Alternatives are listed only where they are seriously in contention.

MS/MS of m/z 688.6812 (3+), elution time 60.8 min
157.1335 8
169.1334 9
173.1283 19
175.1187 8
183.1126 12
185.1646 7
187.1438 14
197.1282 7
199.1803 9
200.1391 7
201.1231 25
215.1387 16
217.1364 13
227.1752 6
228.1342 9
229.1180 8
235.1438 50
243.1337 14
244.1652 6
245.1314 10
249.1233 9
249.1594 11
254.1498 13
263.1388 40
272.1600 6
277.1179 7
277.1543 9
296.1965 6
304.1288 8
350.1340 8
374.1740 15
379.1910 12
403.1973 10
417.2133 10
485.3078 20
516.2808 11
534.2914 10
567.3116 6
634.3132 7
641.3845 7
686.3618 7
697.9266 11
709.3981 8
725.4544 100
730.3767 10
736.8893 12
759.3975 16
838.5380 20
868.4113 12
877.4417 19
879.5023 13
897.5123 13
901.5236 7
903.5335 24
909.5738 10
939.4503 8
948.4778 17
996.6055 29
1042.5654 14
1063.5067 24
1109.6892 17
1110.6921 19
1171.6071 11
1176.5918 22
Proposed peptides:
* EGYLETSIEYGLSHPQIK 0.90
Modified residues: none
Monoisotopic mass: 2063.0211 Da
Precursor error: +0.3 ppm
Intensity explained: 10%
Neutral mass: 2063.022 Da
Residues whose order the peaks leave open: E1-Y3, L4-E5, S7-I8, G11-L12, S13-H14, P15-K18
Labelled peaks:
350.1340,b3+
485.3078,y4+
686.3618,y12++
709.3981,y6+
736.8893,y13++
879.5023,y8+
1042.5654,y9+
1171.6071,y10+

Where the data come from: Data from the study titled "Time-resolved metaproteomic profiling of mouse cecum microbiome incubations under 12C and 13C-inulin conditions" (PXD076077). Digest: trypsin. Instrument: Orbitrap Fusion; fragmentation: HCD.